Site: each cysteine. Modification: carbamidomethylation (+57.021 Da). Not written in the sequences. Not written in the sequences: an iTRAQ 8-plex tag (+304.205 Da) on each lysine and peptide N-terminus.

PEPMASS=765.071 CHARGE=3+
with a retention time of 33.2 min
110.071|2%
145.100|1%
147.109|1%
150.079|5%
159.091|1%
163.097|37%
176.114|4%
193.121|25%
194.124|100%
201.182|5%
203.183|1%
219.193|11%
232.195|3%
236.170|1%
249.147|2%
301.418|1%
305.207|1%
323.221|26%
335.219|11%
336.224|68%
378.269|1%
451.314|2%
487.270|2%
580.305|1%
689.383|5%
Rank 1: RDPSVNWICDASHK, tentative, 60%; or other, tentative, 40%
Measured neutral mass: 2292.191 Da
Matched peaks: 451.314 -> y1, 110.071 -> imm H, 487.270 -> b6(2+), 159.091 -> imm W, 580.305 -> b7(2+)

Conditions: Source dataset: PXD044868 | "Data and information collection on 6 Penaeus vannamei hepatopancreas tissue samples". The sample was taken from Penaeus vannamei. Digestion enzyme: trypsin. The instrument was Q Exactive HF.